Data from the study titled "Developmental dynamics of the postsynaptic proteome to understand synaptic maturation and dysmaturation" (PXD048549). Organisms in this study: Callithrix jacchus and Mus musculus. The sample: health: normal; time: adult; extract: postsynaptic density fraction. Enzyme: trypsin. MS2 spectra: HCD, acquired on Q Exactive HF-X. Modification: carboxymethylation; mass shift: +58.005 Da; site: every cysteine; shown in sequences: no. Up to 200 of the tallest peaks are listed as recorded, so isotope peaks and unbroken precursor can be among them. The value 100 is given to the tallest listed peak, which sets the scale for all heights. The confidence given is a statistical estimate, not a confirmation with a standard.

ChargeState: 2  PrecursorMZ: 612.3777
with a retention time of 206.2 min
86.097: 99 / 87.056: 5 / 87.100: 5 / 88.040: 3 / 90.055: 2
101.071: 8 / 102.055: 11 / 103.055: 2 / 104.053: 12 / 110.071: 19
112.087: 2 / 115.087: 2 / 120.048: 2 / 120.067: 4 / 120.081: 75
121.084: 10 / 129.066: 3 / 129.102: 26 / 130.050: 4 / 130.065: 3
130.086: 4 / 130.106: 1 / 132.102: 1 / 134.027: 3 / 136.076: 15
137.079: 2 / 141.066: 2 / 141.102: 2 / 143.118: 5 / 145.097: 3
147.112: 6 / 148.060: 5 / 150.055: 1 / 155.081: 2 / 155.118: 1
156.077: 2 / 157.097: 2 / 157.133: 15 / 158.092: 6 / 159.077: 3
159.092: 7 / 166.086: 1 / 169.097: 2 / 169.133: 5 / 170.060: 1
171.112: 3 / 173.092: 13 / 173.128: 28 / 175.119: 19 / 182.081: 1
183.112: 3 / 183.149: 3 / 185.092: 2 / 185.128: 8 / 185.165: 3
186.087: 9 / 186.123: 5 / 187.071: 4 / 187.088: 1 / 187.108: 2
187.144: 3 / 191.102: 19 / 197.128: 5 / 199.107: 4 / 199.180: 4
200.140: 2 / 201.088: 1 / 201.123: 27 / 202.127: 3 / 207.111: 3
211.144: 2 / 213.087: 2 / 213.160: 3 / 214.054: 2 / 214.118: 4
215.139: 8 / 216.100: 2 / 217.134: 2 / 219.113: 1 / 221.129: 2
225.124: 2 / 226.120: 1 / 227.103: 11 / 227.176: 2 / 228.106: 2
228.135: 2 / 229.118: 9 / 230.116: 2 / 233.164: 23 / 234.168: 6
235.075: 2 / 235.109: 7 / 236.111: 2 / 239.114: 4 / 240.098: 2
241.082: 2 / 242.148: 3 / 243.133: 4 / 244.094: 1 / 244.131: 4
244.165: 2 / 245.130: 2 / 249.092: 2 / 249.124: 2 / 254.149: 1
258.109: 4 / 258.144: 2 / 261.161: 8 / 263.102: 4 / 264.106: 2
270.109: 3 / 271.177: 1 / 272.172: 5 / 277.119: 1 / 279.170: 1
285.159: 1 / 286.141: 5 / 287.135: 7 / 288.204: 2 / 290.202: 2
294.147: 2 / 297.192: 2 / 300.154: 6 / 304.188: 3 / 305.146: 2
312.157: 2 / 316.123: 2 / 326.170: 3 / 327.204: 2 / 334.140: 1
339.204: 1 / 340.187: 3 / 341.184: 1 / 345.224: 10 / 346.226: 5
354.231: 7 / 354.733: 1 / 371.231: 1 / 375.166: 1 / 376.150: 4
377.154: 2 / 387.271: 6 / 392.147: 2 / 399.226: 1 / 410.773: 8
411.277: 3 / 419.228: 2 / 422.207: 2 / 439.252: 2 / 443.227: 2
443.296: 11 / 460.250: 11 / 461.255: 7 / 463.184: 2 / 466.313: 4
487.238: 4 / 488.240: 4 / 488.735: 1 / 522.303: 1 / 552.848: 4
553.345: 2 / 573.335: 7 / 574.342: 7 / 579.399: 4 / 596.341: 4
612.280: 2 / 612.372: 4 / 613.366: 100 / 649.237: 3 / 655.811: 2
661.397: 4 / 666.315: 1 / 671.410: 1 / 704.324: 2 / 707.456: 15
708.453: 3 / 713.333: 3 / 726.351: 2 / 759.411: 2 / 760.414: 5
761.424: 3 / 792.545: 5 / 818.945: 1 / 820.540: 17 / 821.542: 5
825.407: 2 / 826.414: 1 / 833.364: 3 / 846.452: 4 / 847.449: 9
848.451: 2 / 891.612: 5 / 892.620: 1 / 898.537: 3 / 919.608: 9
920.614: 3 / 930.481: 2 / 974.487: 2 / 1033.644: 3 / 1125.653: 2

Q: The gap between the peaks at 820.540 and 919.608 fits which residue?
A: The gap equals 99.068 and corresponds to valine (V), which has a residue mass of 99.068.

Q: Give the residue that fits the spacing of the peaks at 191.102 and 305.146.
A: The gap comes to 114.044. The residue that fits is asparagine (N), residue mass 114.043.

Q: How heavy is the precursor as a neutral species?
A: The calculation (m/z − 1.00728) × 2 returns 1222.741 Da.

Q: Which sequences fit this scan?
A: RPLVLQLVNAT
Confidence: secure, 99%

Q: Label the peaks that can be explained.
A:
* 86.097 = immonium L/I
* 87.056 = immonium N
* 87.100 = immonium L/I isotope
* 101.071 = immonium Q
* 102.055 = y1-H2O
* 112.087 = immonium R-NH3
* 120.067 = y1
* 173.092 = y2-H2O
* 191.102 = y2
* 287.135 = y3-H2O
* 290.202 = b5++
* 305.146 = y3
* 327.204 = internal LVN
* 345.224 = b6-H2O++
* 354.231 = b6++
* 354.733 = b6++ isotope
* 410.773 = b7++
* 411.277 = b7++ isotope
* 466.313 = b4
* 552.848 = b10++
* 553.345 = b10++ isotope
* 579.399 = b5
* 612.372 = prec++
* 707.456 = b6
* 708.453 = b6 isotope
* 792.545 = a7
* 820.540 = b7
* 821.542 = b7 isotope
* 891.612 = a8
* 892.620 = a8 isotope
* 919.608 = b8
* 920.614 = b8 isotope
* 1033.644 = b9